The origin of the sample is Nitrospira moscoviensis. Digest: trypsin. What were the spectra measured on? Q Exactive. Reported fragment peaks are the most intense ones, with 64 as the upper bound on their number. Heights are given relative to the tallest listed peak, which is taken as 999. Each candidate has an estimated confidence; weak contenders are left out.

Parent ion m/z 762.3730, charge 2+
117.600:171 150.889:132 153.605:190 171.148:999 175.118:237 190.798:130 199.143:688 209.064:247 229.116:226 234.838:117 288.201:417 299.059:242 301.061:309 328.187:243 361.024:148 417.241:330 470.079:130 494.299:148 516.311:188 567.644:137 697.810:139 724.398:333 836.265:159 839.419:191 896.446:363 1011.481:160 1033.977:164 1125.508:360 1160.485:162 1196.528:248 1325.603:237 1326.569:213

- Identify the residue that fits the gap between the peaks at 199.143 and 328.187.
  The gap amounts to 129.044; the matching residue is glutamate (E) at residue mass 129.043.

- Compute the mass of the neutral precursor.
  The m/z less the proton mass (1.00728), all multiplied by 2, is 1522.731 Da.

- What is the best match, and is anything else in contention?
  VVEADNGDAHVELR (prob. 0.95)

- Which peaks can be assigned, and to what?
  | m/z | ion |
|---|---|
| 175.118 | y1 +R |
| 288.201 | y2 +L |
| 417.241 | y3 +E |
| 516.311 | y4 +V |
| 724.398 | y6 +AH |
| 839.419 | y7 +D |
| 896.446 | y8 +G |
| 1125.508 | y10 +DN |
| 1325.603 | y12 +EA |
| 199.143 | b2 +VV |
| 328.187 | b3 +E |
| 171.148 | a2 |
| 229.116 | internal-VE |

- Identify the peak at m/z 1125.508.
  The ion y10 gives the peak at m/z 1125.508; it corresponds to the last 10 residues (DNGDAHVELR), charge 1+.

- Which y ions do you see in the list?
  y1, y2, y3, y4, y6, y7, y8, y10 and y12.

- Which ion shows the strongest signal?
  The peak at m/z 171.148 is the ion a2, which here means the first 2 residues (VV), charge 1+, minus CO.

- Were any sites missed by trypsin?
  No.